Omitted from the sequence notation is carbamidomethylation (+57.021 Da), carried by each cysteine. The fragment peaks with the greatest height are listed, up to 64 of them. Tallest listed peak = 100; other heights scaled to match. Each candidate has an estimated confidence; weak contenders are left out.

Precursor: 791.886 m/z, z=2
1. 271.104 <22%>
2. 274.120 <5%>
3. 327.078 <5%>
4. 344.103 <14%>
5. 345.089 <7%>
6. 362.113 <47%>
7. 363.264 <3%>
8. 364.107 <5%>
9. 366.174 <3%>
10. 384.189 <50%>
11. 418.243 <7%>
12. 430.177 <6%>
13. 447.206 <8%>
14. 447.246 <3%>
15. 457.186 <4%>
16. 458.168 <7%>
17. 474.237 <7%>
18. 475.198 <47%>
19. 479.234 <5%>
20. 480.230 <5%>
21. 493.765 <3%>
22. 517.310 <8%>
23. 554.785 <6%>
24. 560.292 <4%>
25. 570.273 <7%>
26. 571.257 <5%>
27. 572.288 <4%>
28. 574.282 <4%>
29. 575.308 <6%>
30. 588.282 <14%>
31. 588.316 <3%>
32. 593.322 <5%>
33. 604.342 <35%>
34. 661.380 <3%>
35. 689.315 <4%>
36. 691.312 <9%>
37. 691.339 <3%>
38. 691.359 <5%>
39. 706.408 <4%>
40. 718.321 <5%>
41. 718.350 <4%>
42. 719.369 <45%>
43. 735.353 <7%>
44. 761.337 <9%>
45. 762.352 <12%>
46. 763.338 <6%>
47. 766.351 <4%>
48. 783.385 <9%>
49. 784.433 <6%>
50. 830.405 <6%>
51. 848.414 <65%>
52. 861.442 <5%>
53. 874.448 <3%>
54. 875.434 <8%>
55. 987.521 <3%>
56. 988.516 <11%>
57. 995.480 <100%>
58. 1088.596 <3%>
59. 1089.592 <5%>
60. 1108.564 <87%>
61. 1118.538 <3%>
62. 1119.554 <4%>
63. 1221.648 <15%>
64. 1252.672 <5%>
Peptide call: NSCIIFEDSVSGVR
P(correct): 99%
Also possible: none
Modified residues: only the fixed ones
Explained intensity: 67%
Backbone bonds with an ion: 9 of 13
Observed mass: 1581.757 Da
Order taken from the database: N1-S2, S11-R14
Fragment assignments: 274.120: internal CI; 344.103: b3-H2O; 345.089: b3-NH3; 362.113: b3; 418.243: y4; 457.186: b4-H2O; 458.168: b4-NH3; 474.237: internal SCII; 475.198: b4; 517.310: y5; 554.785: y10++; 570.273: b5-H2O; 571.257: b5-NH3; 588.282: b5; 604.342: y6; 691.339: y12++; 718.321: b6-NH3; 719.369: y7; 735.353: b6; 830.405: y8-H2O; 848.414: y8; 995.480: y9; 1108.564: y10; 1221.648: y11

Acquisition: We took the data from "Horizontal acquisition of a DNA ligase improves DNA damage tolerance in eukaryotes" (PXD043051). Sample origin: Adineta vaga. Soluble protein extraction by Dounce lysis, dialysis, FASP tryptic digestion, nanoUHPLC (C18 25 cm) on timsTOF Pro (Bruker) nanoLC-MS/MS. Recorded for this sample: material: whole animal soluble protein extract. Protease for the digest: trypsin. Spectra from timsTOF Pro.